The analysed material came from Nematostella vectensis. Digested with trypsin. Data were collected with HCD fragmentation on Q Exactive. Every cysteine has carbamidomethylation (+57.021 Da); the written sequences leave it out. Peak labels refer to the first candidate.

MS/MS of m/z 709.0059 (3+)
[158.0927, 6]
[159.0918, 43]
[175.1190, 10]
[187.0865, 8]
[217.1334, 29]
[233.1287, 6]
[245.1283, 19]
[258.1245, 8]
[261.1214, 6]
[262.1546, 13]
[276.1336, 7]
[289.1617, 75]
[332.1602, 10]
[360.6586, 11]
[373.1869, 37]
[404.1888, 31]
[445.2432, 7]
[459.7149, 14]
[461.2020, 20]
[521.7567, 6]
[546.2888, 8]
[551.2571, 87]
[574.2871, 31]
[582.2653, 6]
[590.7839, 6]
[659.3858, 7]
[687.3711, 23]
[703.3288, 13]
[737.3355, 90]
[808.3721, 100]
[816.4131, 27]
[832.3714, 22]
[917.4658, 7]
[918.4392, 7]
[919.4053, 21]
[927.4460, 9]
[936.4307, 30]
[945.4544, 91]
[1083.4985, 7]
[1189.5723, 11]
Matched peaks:
  158.0927 y(1)-NH3+
  159.0918 immonium W
  175.1190 y(1)+
  217.1334 int PF-CO
  233.1287 int PY-CO
  245.1283 int PF
  258.1245 int AW
  261.1214 int PY
  276.1336 y(5)++
  289.1617 y(3)+
  332.1602 int PYA
  360.6586 y(6)-NH3++
  373.1869 int PFQ
  404.1888 y(4)+
  445.2432 b(4)+
  459.7149 y(8)-H2O++
  461.2020 int PYAE
  546.2888 a(5)+
  551.2571 y(5)+
  574.2871 b(5)+
  582.2653 y(10)-NH3++
  590.7839 y(10)++
  687.3711 b(6)+
  703.3288 parent-NH3+++
  737.3355 y(6)+
  808.3721 y(7)+
  816.4131 b(7)+
  832.3714 y(14)-NH3++
  917.4658 a(8)+
  919.4053 y(8)-NH3+
  927.4460 b(8)-H2O+
  936.4307 y(8)+
  945.4544 b(8)+
  1083.4985 y(9)+
  1189.5723 b(10)+
Assignment: LPYAEIEEPFQAWFDGGR, 99%
PTMs: none; Formula: C100H137N23O29; Monoisotopic mass: 2123.9953 Da; Error: +0.3 ppm; Matched intensity: 96%; Backbone bonds with an ion: 13 of 17; Protein: Counting factor associated protein D (NEMVEDRAFT_v1g185623, A7S4P4); Taxon: Nematostella vectensis; Observed mass: 2123.996 Da; Residues the ladder does not order: L1-A4